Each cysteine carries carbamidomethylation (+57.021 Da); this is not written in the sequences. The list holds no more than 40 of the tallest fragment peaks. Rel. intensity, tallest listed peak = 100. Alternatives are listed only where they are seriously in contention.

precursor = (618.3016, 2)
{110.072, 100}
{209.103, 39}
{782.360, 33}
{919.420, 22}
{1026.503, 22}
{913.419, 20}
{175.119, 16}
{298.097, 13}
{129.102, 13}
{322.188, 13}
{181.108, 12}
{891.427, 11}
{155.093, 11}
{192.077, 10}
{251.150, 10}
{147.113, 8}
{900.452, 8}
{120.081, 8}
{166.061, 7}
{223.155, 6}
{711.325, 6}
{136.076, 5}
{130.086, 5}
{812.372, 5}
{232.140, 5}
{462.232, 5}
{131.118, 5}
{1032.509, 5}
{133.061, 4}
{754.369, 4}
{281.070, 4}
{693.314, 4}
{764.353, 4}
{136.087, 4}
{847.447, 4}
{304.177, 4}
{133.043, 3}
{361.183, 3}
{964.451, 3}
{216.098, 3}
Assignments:
y1	133.061
b2	298.097
b6	711.325
b7	782.360
b8	919.420
b9	1032.509
b6-H2O	693.314
b7-H2O	764.353
a7	754.369
a8	891.427
int. AH-CO	181.108
int. AH	209.103
int. HL-CO	223.155
int. HL	251.150
int. IAH	322.188
H immonium	110.072
C(cam) immonium	133.043
Possible identities:
1) HCAQTIAHLAN 95%
Theoretical neutral mass: 1234.5877 Da
Error: +0.8 ppm
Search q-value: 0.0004
Order not fixed by the main ion series: H1-C2, A3-I6

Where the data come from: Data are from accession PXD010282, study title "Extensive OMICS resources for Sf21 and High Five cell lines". Species listed for the study: Spodoptera frugiperda and Trichoplusia ni. Recorded for this sample: strain: Sf21; material: cells; extract: tryptic peptides, high pH reversed-phase prefractionated; method: MaxQuant Andromeda peak list, HCD FTMS. Enzymatic digestion was performed using trypsin. The peak lists were processed by MaxQuant, which moves fragments of known charge to their 1+ m/z.